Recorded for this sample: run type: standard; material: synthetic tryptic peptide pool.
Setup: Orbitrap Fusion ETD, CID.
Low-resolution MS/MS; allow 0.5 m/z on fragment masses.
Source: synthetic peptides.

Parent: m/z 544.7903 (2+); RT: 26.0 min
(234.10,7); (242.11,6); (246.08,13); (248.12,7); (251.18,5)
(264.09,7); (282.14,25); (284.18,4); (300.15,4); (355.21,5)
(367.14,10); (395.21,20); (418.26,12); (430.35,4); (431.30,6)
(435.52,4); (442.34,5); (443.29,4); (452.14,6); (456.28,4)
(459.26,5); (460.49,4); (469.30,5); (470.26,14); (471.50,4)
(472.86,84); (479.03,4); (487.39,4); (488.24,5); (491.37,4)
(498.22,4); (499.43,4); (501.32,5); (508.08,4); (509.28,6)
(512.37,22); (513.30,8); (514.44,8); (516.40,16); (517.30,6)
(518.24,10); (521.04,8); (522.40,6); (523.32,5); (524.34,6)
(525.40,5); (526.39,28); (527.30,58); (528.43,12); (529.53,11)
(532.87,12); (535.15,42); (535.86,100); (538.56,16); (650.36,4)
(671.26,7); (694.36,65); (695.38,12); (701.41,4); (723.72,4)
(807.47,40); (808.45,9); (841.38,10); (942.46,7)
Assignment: GSHIFEGITK (prob. 99%)
Chemical formula: C49H77N13O15; Error: -0.1 ppm; Intensity explained: 51%; Cleavages seen: 7 of 9; Cleavage: one end was not made by the enzyme; Order not fixed by the main ion series: F5-E6, G7-I8
Peak labels:
(234.10,7) = ?; (242.11,6) = ?; (246.08,13) = ?; (248.12,7) = y2; (251.18,5) = ?
(264.09,7) = b3-H2O; (282.14,25) = b3; (284.18,4) = ?; (300.15,4) = ?; (355.21,5) = ?
(367.14,10) = a4; (395.21,20) = b4; (418.26,12) = y4; (430.35,4) = ?; (431.30,6) = ?
(435.52,4) = ?; (442.34,5) = ?; (443.29,4) = ?; (452.14,6) = ?; (456.28,4) = ?
(459.26,5) = ?; (460.49,4) = ?; (469.30,5) = ?; (470.26,14) = ?; (471.50,4) = ?
(472.86,84) = y8^2+; (479.03,4) = ?; (487.39,4) = ?; (488.24,5) = ?; (491.37,4) = ?
(498.22,4) = ?; (499.43,4) = ?; (501.32,5) = ?; (508.08,4) = ?; (509.28,6) = ?
(512.37,22) = ?; (513.30,8) = ?; (514.44,8) = ?; (516.40,16) = y9^2+; (517.30,6) = ?
(518.24,10) = ?; (521.04,8) = ?; (522.40,6) = ?; (523.32,5) = ?; (524.34,6) = b5-H2O
(525.40,5) = ?; (526.39,28) = ?; (527.30,58) = ?; (528.43,12) = ?; (529.53,11) = ?
(532.87,12) = ?; (535.15,42) = ?; (535.86,100) = precursor-H2O^2+; (538.56,16) = ?; (650.36,4) = ?
(671.26,7) = b6; (694.36,65) = y6; (695.38,12) = y6 13C; (701.41,4) = ?; (723.72,4) = ?
(807.47,40) = y7; (808.45,9) = y7 13C; (841.38,10) = b8; (942.46,7) = b9